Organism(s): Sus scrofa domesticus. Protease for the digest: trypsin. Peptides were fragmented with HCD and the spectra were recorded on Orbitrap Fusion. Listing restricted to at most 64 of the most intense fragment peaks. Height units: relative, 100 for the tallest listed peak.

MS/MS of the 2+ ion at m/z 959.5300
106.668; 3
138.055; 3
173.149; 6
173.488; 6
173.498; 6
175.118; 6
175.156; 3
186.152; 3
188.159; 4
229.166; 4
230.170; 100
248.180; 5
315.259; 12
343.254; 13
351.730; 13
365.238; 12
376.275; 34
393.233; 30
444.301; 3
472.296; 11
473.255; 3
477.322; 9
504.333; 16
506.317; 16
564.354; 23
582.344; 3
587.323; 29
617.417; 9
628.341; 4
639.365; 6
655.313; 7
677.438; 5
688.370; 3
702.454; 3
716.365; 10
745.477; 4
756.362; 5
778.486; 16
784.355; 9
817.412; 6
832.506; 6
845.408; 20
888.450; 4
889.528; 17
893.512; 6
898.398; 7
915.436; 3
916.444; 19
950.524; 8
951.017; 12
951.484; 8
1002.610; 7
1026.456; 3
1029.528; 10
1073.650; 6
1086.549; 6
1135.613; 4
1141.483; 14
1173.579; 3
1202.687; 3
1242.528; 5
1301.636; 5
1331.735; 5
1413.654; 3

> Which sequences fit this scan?
- (+229.16)-IEDEQ(+0.98)ALGSQLQK(+229.16) (prob. 99%)

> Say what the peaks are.
  230.170 intact tag
  315.259 a1
  343.254 b1
  376.275 y1
  444.301 a2
  472.296 b2
  504.333 y2
  587.323 b3
  617.417 y3
  688.370 a4
  716.365 b4
  745.477 y4
  817.412 a5
  832.506 y5
  845.408 b5
  888.450 a6
  889.528 y6
  916.444 b6
  950.524 precursor-H2O²⁺
  951.017 precursor-NH3²⁺
  1002.610 y7
  1029.528 b7
  1073.650 y8
  1086.549 b8
  1173.579 b9
  1202.687 y9
  1301.636 b10
  1331.735 y10

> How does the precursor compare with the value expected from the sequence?
Theory gives m/z 959.5303; the error is then -0.3 ppm.

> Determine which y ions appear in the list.
y1, y2, y3, y4, y5, y6, y7, y8, y9 and y10.

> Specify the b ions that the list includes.
b1, b2, b3, b4, b5, b6, b7, b8, b9 and b10.

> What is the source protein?
Myosin-7 (MYH7, P79293), residues 1094 to 1106 (not unique: other genes encoding it, 16).